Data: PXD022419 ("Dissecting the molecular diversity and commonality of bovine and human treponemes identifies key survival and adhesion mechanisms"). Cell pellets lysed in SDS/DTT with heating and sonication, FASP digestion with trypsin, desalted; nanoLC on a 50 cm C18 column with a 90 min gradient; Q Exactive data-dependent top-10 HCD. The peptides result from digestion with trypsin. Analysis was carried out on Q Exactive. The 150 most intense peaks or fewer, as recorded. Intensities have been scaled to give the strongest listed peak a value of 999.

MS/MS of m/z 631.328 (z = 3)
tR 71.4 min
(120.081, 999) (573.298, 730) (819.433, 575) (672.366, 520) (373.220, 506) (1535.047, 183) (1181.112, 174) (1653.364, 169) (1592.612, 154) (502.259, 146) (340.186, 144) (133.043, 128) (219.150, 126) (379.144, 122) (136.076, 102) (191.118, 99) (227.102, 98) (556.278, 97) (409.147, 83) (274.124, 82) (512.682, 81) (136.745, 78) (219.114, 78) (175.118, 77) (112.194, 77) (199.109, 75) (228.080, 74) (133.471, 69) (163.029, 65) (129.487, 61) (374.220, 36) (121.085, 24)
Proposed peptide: AFC[+57.0215]LEPELLFVAEPTR
Reliability: 99%
Molecular formula: C87H134N20O25S | Intensity explained: 75% | Bonds covered: 8 of 15 | Stretches of unproven order: A1-F2, L4-L9, P14-T15
Assigned peaks: imm. F at 120.081 | y5 at 573.298 | y7 at 819.433 | y6 at 672.366 | y3 at 373.220 | y4 at 502.259 | int. LEP at 340.186 | imm. C(cam) at 133.043 | b3 at 379.144 | a2 at 191.118 | int. EP at 227.102 | y5-NH3 at 556.278 | int. C[+57.0215]L at 274.124 | b2 at 219.114 | y1 at 175.118 | int. PT at 199.109 | y3 13C at 374.220 | imm. F 13C at 121.085